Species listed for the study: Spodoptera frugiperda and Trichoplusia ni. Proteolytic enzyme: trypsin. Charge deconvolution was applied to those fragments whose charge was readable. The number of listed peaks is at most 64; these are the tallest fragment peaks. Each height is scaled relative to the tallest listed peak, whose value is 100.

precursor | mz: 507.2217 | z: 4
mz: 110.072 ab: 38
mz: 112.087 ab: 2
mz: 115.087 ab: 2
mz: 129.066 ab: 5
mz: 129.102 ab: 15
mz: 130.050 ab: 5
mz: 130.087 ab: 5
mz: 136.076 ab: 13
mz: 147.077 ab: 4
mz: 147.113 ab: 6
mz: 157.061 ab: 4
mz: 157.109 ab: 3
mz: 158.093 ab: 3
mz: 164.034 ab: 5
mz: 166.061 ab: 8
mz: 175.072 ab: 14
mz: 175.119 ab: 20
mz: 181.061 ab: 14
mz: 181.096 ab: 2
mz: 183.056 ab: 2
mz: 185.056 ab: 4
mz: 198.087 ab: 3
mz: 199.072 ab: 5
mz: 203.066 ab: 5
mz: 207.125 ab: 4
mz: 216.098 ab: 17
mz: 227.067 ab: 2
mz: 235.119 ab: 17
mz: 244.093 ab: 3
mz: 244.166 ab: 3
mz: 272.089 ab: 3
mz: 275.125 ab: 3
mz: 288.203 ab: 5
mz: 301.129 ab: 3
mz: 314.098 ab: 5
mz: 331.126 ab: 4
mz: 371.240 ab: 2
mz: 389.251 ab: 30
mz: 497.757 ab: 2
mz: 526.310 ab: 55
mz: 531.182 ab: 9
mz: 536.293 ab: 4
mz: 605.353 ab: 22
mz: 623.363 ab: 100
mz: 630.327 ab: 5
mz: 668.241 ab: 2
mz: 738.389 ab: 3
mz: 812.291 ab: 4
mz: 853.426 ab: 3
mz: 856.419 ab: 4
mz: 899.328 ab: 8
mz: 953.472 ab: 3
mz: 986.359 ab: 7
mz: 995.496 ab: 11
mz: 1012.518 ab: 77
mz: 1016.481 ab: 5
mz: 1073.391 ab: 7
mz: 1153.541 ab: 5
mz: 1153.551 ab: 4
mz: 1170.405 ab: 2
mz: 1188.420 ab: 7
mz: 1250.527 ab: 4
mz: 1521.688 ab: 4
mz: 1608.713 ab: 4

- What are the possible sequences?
  #1 SQDSSSGSHHYDDPHTIR - high

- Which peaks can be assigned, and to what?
  y1 175.119, y2 288.203, y3 389.251, y4 526.310, y5 623.363, y6 738.389, y8 1016.481, y9 1153.541, y13 1521.688, y14 1608.713, b2 216.098, b3 331.126, y1-18 157.109, y1-17 158.093, y3-18 371.240, y5-18 605.353, b2-18 198.087, b2-17 199.072, b3-17 314.098, int. SS-28 147.077, int. SS-18 157.061, int. SS 175.072, int. DS-18 185.056, int. DS 203.066, int. PH-28 207.125, int. PH 235.119, int. QD 244.093, int. HH 275.125, int. HY 301.129, int. HYDD 531.182, immonium H 110.072, immonium R-17 112.087, immonium Y 136.076